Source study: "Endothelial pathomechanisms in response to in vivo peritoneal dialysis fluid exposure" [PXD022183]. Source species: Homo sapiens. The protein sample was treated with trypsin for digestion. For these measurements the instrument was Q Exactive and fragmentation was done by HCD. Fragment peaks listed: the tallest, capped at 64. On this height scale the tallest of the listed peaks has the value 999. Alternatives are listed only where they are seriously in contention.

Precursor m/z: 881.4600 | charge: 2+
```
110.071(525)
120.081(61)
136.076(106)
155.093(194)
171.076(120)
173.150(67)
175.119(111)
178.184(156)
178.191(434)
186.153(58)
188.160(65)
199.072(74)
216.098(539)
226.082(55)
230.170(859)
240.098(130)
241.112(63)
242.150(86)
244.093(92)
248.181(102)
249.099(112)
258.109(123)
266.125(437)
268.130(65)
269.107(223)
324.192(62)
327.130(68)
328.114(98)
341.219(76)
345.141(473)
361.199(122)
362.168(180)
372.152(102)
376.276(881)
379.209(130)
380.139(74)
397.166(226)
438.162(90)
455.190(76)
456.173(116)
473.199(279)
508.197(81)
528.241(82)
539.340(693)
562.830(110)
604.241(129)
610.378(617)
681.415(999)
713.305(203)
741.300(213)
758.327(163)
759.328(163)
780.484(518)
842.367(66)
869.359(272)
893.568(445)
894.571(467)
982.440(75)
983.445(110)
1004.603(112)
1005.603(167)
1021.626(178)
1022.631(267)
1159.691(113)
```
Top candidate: TNEQMHQLVAAYK(tmt) (99%)
Modifications: a TMT 6/10/11-plex tag on K13 | Calculated mass: 1760.9082 Da | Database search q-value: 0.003 | Protein: Annexin A6 (ANXA6, P08133) | Position in protein: 123-135 | Species: Homo sapiens
Peak annotations: 681.42 (y4); 376.28 (y1); 230.17 (whole tag); 539.34 (y2); 610.38 (y3); 216.10 (b2); 110.07 (immonium H); 780.48 (y5); 345.14 (b3); 894.57 (y6+i); 893.57 (y6); 266.13 (int(HQ)); 473.20 (b4); 869.36 (b7); 397.17 (int(QMH)); 269.11 (int(MH)); 741.30 (b6); 713.31 (a6); 1021.63 (y7); 379.21 (int(HQL)); 240.10 (int(EQ-H2O)); 604.24 (b5); 258.11 (int(EQ)); 456.17 (b4-NH3); 1004.60 (y7-NH3); 136.08 (immonium Y); 372.15 (int(NEQ)); 328.11 (b3-NH3); 244.09 (int(NE)); 242.15 (int(QL)); 455.19 (b4-H2O); 341.22 (int(QLV)); 982.44 (b8); 199.07 (b2-NH3); 327.13 (b3-H2O); 241.11 (int(MH-CO)); 226.08 (int(NE-H2O))